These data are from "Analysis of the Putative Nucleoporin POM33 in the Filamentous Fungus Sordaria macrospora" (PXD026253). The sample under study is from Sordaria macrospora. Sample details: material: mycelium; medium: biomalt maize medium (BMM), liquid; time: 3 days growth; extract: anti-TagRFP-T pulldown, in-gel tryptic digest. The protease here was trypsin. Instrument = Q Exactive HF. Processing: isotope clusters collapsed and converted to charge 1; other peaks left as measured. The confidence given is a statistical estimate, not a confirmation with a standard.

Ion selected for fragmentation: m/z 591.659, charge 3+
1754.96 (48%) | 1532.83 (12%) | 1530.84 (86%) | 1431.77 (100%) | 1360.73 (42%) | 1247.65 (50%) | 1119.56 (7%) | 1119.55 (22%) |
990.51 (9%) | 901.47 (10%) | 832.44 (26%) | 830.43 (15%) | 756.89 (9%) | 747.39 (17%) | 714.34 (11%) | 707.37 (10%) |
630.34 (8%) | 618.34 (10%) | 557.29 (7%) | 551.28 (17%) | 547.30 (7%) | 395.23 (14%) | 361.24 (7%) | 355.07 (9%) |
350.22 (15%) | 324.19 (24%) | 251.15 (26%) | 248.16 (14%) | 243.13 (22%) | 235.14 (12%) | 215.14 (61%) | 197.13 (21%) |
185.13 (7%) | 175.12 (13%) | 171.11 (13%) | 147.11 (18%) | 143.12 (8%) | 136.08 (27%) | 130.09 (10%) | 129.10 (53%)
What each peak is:
ion	m/z
y1	147.11
y2	248.16
y3	361.24
y5	618.34
y6	747.39
y8	990.51
y9	1119.55
y10	1247.65
y11	1360.73
y12	1431.77
y13	1530.84
b2	243.13
y1-H2O	129.10
y1-NH3	130.09
y9-H2O++	551.28
b3-H2O	324.19
b4-H2O	395.23
a2	215.14
int. VA-CO	143.12
int. VA	171.11
int. AL	185.13
Putative peptide: ELVALKEDKEQELTK
Chance of being right: 0.99
Competing matches: none
PTMs: none | Explained intensity: 68% | Source protein: MEI5 protein (SMACR_08410, A0A8S8ZLR3) | Taxon: Sordaria macrospora | Precursor neutral mass: 1771.955 Da | Residues the ladder does not order: E1-L2, D8-K9, Q11-E12